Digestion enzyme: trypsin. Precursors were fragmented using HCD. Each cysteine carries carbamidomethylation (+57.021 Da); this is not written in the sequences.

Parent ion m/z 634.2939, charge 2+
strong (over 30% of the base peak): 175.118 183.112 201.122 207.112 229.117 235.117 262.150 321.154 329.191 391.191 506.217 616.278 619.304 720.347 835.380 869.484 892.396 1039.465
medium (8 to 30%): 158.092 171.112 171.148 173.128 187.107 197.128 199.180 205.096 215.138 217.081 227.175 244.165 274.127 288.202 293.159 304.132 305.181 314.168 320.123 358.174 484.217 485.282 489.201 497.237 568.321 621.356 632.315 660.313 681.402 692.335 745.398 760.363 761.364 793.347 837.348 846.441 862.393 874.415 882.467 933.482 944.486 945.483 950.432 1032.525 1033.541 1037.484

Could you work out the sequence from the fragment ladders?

The precursor m/z of 634.2939 at charge 2+ translates to a neutral mass of 1266.573 Da.

y ladder from the C-terminus, baseline water + proton = 19.018:
y1 175.118: +156.100 = R
y2 262.150: +87.032 = S
y3 391.191: +129.041 = E
y4 506.217: +115.026 = maybe D
y5 619.304: +113.087 = L/I
y6 720.347: +101.043 = T
y7 835.380: +115.033 = D
y8 892.396: +57.016 = G
y9 1039.465: +147.069 = F
What remains between the final y ion and the whole peptide (MH+)? 228.12 = a gap that could be D + L/I, or E + V

Combined: [gap 228.12]FGDTL[gap 115.026]ESR. These steps give only the mass of each gap. I and L are not distinguished.

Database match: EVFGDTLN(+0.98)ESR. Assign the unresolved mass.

The gap of 228.12 is EV, calculated 228.111.
The gap of 115.026 is N(+0.98), calculated 115.027.
Calculated mass 1266.573 Da; observed 1266.573 Da.

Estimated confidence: 0.99
Ions assigned:
175.12 → y1
262.15 → y2
391.19 → y3
506.22 → y4
619.30 → y5
720.35 → y6
835.38 → y7
892.40 → y8
1039.47 → y9
229.12 → b2
158.09 → y1-NH3
358.17 → b3-H2O
201.12 → a2
197.13 → internal TL-H2O
205.10 → internal FG
215.14 → internal TL
217.08 → internal DT
320.12 → internal FGD